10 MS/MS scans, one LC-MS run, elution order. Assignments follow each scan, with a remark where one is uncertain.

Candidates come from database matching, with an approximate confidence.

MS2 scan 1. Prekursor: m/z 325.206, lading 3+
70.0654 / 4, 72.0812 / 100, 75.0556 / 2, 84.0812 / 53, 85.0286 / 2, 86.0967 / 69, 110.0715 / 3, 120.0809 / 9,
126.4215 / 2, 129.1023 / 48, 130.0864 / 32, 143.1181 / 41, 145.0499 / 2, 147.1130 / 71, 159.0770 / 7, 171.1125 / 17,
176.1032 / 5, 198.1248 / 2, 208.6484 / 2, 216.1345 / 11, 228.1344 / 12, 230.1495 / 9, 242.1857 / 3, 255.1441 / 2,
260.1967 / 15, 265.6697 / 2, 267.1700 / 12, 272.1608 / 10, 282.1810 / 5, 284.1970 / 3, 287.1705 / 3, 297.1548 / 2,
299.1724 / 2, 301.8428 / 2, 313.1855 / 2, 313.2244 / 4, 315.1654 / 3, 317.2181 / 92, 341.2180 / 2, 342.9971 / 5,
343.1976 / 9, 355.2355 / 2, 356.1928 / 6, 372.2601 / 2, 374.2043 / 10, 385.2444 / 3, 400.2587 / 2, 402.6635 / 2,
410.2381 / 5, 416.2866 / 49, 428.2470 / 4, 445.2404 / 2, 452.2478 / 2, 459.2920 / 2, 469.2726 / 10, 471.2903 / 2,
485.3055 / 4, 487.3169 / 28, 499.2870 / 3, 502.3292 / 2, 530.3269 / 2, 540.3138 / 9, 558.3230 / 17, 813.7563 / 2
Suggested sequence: SKTGLAVGLK
Est. probability: 0.99
Modifications: none
Bond coverage: 7 of 9
Protein's organism: Sordaria macrospora
Matched peaks:
- 72.0812: immonium V
- 84.0812: immonium K-NH3
- 86.0967: immonium L/I
- 129.1023: y1-H2O
- 130.0864: y1-NH3
- 143.1181: internal-GL-CO
- 147.1130: y1
- 159.0770: internal-TG
- 171.1125: internal-GL
- 198.1248: b2-H2O
- 208.6484: y4^2
- 216.1345: b2
- 228.1344: internal-AVG
- 230.1495: internal-KT
- 242.1857: y2-H2O
- 260.1967: y2
- 272.1608: internal-TGL
- 284.1970: internal-LAV
- 287.1705: internal-KTG
- 299.1724: b3-H2O
- 317.2181: y3
- 341.2180: internal-GLAV
- 343.1976: internal-TGLA
- 356.1928: b4-H2O
- 374.2043: b4
- 400.2587: internal-KTGL
- 416.2866: y4
- 469.2726: b5-H2O
- 487.3169: y5
- 530.3269: a6
- 540.3138: b6-H2O
- 558.3230: b6

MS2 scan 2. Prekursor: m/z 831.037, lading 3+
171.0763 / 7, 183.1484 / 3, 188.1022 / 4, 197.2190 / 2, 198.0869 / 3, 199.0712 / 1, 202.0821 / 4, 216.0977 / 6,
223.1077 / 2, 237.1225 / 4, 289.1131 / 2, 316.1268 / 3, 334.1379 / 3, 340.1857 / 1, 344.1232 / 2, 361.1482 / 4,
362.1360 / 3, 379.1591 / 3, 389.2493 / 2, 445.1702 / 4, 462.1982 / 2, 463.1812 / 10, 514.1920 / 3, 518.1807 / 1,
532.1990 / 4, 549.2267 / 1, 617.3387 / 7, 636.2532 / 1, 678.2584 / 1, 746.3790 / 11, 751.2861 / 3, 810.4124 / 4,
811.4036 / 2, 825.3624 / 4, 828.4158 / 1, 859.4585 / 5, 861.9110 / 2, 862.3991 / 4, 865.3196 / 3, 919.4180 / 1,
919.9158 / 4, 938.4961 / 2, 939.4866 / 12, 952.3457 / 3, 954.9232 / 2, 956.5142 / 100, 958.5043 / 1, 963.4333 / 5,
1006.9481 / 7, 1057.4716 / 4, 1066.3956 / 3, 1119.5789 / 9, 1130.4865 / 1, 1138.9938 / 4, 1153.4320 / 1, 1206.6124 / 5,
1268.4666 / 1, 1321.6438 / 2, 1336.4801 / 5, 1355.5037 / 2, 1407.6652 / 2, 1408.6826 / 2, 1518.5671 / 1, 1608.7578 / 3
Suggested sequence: QSYTSSNNSNSN[+0.9840]SYPLENNNKK
Est. probability: 0.70
Other candidates: QSYTSSNN[+0.9840]SNSNSYPLENNNKK, 0.15; QSYTSSN[+0.9840]NSNSNSYPLENNNKK, 0.05
Protein's organism: Sordaria macrospora
Matched peaks, assuming the first:
- 188.1022: a2
- 198.0869: b2-H2O
- 199.0712: b2-NH3
- 202.0821: internal-SN
- 216.0977: b2
- 289.1131: internal-SSN
- 316.1268: internal-SNN
- 340.1857: internal-PLE
- 361.1482: b3-H2O
- 362.1360: b3-NH3
- 379.1591: b3
- 389.2493: y3
- 462.1982: b4-H2O
- 463.1812: b4-NH3
- 549.2267: b5-H2O
- 617.3387: y5
- 636.2532: b6-H2O
- 746.3790: y6
- 751.2861: b7-NH3
- 825.3624: precursor-NH3^3
- 859.4585: y7
- 862.3991: y15^2
- 919.4180: y16^2
- 938.4961: y8-H2O
- 939.4866: y8-NH3
- 956.5142: y8
- 1066.3956: b10-NH3
- 1119.5789: y9
- 1153.4320: b11-NH3
- 1206.6124: y10
- 1268.4666: b12-NH3
- 1321.6438: y11
- 1355.5037: b13-NH3
- 1408.6826: y12
- 1518.5671: b14-NH3

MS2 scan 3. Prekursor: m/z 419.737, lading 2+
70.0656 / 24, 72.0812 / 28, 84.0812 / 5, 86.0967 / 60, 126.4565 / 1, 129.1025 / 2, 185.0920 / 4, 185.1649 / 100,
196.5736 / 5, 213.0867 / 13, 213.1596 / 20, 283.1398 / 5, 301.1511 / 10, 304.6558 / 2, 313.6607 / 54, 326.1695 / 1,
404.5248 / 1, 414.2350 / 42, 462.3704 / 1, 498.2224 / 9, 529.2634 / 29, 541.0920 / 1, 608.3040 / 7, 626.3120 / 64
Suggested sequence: VIPDLN[-17.0265]GK
Est. probability: 0.75
Other candidates: other, 0.25
Matched peaks:
- 70.0656: immonium P
- 72.0812: immonium V
- 84.0812: immonium K-NH3
- 86.0967: immonium L/I
- 129.1025: y1-H2O
- 185.0920: internal-PD-CO
- 185.1649: a2
- 213.0867: internal-PD
- 213.1596: b2
- 283.1398: y3-H2O
- 301.1511: y3
- 304.6558: y6-H2O^2
- 313.6607: y6^2
- 326.1695: internal-IPD
- 414.2350: y4
- 529.2634: y5
- 608.3040: y6-H2O
- 626.3120: y6

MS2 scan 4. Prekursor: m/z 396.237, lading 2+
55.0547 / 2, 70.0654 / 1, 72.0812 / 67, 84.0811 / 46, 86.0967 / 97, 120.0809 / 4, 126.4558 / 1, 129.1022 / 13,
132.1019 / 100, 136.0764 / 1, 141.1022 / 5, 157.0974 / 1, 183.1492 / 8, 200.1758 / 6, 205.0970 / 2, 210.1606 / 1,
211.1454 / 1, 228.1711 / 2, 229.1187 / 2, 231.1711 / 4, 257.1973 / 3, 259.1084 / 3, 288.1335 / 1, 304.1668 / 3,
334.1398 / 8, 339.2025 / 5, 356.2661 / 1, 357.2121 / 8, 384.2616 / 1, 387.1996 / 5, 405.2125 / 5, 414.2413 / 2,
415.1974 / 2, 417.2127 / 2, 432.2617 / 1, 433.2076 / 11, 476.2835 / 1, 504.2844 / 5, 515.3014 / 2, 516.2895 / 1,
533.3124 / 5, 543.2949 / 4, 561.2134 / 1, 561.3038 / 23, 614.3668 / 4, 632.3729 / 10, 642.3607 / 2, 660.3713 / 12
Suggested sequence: KVEFGVL
Est. probability: 0.95
Modifications: none
Bond coverage: 5 of 6
Protein's organism: Sordaria macrospora
Matched peaks:
- 72.0812: immonium V
- 84.0811: immonium K-NH3
- 86.0967: immonium L/I
- 120.0809: immonium F
- 129.1022: internal-GV-CO
- 132.1019: y1
- 157.0974: internal-GV
- 200.1758: a2
- 205.0970: internal-FG
- 210.1606: b2-H2O
- 211.1454: b2-NH3
- 228.1711: b2
- 229.1187: internal-VE
- 231.1711: y2
- 304.1668: internal-FGV
- 334.1398: internal-EFG
- 339.2025: b3-H2O
- 357.2121: b3
- 433.2076: internal-VEFG
- 476.2835: a4
- 504.2844: b4
- 533.3124: a5
- 543.2949: b5-H2O
- 561.3038: b5
- 632.3729: a6
- 642.3607: b6-H2O
- 660.3713: b6

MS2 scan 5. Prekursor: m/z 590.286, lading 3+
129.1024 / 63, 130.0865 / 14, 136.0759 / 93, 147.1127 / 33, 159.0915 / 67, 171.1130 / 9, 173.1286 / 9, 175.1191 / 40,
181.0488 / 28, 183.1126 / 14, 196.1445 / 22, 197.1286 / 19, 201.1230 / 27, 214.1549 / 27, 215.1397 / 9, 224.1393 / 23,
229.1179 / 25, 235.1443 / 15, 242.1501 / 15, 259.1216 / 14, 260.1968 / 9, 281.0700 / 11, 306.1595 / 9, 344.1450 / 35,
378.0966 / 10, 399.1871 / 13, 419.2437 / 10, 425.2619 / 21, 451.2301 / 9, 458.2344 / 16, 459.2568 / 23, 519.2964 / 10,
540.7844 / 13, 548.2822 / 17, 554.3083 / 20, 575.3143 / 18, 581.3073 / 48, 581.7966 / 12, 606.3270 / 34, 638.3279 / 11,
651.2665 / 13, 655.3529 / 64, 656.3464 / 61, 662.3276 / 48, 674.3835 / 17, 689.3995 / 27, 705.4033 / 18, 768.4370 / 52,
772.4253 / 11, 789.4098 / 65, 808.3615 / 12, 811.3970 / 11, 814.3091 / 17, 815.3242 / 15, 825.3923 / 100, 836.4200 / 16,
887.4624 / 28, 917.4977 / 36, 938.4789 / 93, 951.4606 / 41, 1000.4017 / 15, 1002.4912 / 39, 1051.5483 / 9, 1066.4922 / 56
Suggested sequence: KDEYDYWLTEHLR as its M+1 isotope
Est. probability: 0.99
Modifications: none
Bond coverage: 6 of 12
Protein's organism: Sordaria macrospora
Matched peaks:
- 136.0759: immonium Y
- 159.0915: immonium W
- 175.1191: y1
- 425.2619: y3
- 554.3083: y4
- 638.3279: y5-NH3
- 651.2665: b5
- 655.3529: y5
- 768.4370: y6
- 1000.4017: b7

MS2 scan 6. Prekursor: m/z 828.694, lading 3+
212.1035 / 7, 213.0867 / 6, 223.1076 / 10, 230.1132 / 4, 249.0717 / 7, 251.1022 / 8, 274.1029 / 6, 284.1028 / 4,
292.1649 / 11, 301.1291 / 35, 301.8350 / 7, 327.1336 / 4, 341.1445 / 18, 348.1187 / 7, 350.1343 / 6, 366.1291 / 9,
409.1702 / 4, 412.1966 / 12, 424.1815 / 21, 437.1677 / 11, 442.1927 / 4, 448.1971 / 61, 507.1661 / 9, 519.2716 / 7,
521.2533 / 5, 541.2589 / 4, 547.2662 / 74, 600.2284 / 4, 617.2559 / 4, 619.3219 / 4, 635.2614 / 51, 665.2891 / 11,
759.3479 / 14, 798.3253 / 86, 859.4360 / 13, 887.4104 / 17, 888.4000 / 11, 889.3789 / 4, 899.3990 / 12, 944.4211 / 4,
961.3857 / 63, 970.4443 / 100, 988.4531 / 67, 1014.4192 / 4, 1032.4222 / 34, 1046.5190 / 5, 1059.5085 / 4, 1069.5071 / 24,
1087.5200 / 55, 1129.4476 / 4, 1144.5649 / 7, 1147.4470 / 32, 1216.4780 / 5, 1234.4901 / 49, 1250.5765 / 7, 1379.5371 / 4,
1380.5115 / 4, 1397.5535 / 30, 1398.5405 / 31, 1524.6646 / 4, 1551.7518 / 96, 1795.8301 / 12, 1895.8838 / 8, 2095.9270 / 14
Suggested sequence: YHFVPDQTVYSDAYYKGGSGDD
Est. probability: 0.99
Modifications: none
Bond coverage: 15 of 21
Protein's organism: Sordaria macrospora
Matched peaks:
- 212.1035: internal-QT-H2O
- 213.0867: internal-PD
- 223.1076: internal-YS-CO
- 230.1132: internal-QT
- 249.0717: y2
- 251.1022: internal-YS
- 274.1029: internal-SDA
- 292.1649: internal-YK
- 301.1291: b2
- 327.1336: internal-YY
- 341.1445: internal-PDQ
- 348.1187: internal-YSD-H2O
- 350.1343: internal-DAY
- 366.1291: internal-YSD
- 437.1677: internal-YSDA
- 442.1927: internal-PDQT
- 448.1971: b3
- 507.1661: y6
- 519.2716: a4
- 541.2589: internal-PDQTV
- 547.2662: b4
- 617.2559: y7-H2O
- 635.2614: y7
- 759.3479: b6
- 798.3253: y8
- 887.4104: b7
- 961.3857: y9
- 970.4443: b8-H2O
- 988.4531: b8
- 1014.4192: y10-H2O
- 1032.4222: y10
- 1069.5071: b9-H2O
- 1087.5200: b9
- 1129.4476: y11-H2O
- 1147.4470: y11
- 1216.4780: y12-H2O
- 1234.4901: y12
- 1250.5765: b10
- 1379.5371: y13-H2O
- 1380.5115: y13-NH3
- 1397.5535: y13

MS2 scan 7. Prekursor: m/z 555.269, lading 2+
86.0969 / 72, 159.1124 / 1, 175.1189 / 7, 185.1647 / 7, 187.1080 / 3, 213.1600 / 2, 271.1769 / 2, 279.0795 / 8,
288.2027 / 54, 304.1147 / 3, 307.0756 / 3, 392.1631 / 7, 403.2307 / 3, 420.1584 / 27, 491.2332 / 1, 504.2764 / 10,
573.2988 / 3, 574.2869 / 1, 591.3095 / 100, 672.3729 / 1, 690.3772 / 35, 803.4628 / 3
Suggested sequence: C[+39.9949]YLVSTDLR
Est. probability: 0.75
Other candidates: other, 0.25
Matched peaks:
- 86.0969: immonium L/I
- 159.1124: internal-VS-CO
- 175.1189: y1
- 185.1647: internal-LV-CO
- 187.1080: internal-VS
- 213.1600: internal-LV
- 271.1769: y2-NH3
- 279.0795: a2
- 288.2027: y2
- 304.1147: internal-STD
- 307.0756: b2
- 392.1631: a3
- 403.2307: y3
- 420.1584: b3
- 504.2764: y4
- 573.2988: y5-H2O
- 574.2869: y5-NH3
- 591.3095: y5
- 672.3729: y6-H2O
- 690.3772: y6
- 803.4628: y7

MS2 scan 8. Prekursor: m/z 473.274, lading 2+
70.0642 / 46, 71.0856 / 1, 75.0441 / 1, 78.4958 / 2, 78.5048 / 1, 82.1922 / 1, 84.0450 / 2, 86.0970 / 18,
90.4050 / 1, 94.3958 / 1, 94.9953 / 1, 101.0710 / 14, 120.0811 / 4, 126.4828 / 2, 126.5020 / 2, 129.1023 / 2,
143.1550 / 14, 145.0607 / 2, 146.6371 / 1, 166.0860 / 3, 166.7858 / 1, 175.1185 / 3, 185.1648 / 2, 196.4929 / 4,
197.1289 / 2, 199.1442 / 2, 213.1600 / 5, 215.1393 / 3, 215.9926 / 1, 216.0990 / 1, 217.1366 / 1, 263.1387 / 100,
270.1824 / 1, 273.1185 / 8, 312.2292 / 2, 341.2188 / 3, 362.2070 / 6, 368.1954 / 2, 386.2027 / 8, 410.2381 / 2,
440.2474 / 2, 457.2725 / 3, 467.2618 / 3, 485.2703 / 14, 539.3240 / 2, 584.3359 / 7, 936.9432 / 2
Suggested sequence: GSQLVVVPF
Est. probability: 0.99
Modifications: none
Bond coverage: 7 of 8
Protein's organism: Sordaria macrospora
Matched peaks:
- 70.0642: immonium P
- 84.0450: immonium Q-NH3
- 86.0970: immonium L/I
- 101.0710: immonium Q
- 120.0811: immonium F
- 145.0607: b2
- 166.0860: y1
- 185.1648: internal-LV-CO
- 197.1289: internal-VP
- 199.1442: internal-VV
- 213.1600: internal-LV
- 216.0990: internal-SQ
- 263.1387: y2
- 273.1185: b3
- 312.2292: internal-LVV
- 341.2188: internal-QLV
- 362.2070: y3
- 368.1954: b4-H2O
- 386.2027: b4
- 457.2725: a5
- 467.2618: b5-H2O
- 485.2703: b5
- 584.3359: b6

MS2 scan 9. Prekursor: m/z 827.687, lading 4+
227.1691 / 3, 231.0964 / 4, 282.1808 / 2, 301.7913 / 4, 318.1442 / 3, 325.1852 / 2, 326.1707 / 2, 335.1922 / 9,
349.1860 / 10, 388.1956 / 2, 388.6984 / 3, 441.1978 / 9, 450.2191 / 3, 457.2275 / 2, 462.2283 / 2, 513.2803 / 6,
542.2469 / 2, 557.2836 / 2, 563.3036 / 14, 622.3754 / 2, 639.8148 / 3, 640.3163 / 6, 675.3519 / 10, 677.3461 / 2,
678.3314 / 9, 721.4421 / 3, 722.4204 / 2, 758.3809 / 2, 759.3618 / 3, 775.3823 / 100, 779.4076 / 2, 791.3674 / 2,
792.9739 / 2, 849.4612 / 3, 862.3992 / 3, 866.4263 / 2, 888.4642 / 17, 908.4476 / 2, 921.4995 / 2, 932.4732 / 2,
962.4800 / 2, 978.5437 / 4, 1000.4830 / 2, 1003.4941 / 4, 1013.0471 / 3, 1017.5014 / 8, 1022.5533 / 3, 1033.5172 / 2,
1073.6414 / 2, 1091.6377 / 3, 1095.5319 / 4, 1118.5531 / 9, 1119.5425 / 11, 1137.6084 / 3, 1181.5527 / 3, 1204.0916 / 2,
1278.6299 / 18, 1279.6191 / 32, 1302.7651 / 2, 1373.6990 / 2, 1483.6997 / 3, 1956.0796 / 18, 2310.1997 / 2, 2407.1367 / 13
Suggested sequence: VLVTAHVEKLPNPIAAWDSFTEIPDLDTSK as its M+1 isotope
Est. probability: 0.80
Other candidates: VLVTAHVEKLPN[+0.9840]PIAAWDSFTEIPDLDTSK, 0.05
Protein's organism: Sordaria macrospora
Matched peaks, assuming the first:
- 231.0964: internal-TE
- 282.1808: internal-PIA
- 325.1852: internal-LPN
- 326.1707: internal-IPD
- 335.1922: y3
- 388.1956: y7^2
- 388.6984: y7^2 iso1
- 441.1978: internal-PDLD
- 450.2191: y4
- 542.2469: internal-PDLDT
- 563.3036: y5
- 678.3314: y6
- 775.3823: y7
- 888.4642: y8
- 1000.4830: y9-NH3
- 1003.4941: y18^2
- 1013.0471: b19-NH3^2
- 1017.5014: y9
- 1073.6414: b10-NH3
- 1118.5531: y10

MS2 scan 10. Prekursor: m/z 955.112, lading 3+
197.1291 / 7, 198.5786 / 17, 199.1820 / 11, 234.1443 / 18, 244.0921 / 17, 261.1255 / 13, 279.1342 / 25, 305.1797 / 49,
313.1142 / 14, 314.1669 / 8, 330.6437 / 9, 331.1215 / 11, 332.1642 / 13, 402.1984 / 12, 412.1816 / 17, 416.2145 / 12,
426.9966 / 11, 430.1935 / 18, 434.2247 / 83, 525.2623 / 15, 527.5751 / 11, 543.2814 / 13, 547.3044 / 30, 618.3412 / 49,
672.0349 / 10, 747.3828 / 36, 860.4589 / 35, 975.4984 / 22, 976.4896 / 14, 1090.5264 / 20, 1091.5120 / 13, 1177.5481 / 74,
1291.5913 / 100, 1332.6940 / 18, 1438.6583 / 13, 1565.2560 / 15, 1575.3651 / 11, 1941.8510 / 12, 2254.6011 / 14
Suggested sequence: AGDSVLGYM[+15.9949]LEGTNFNSDDLEAIEASK as its M+1 isotope
Est. probability: 0.90
Modifications: oxidation on M9
Bond coverage: 16 of 26
Protein's organism: Sordaria macrospora
Matched peaks:
- 234.1443: y2
- 244.0921: b3
- 261.1255: internal-M[+15.9949]L
- 305.1797: y3
- 313.1142: b4-H2O
- 314.1669: internal-LEA
- 331.1215: b4
- 402.1984: a5
- 412.1816: b5-H2O
- 416.2145: y4-H2O
- 430.1935: b5
- 434.2247: y4
- 525.2623: b6-H2O
- 543.2814: b6
- 547.3044: y5
- 618.3412: y6
- 747.3828: y7
- 860.4589: y8
- 975.4984: y9
- 1090.5264: y10
- 1177.5481: y11
- 1291.5913: y12
- 1438.6583: y13

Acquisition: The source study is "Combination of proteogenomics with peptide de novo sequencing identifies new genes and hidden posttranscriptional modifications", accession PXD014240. The sample comes from Sordaria macrospora. Sample conditions: strain: R19027 (wild type); genotype: wild type; genome: PRJNA391581; material: mycelium; time: 7 days; medium: BMM liquid medium; method: trypsin digestion, pH 8. Digested with trypsin.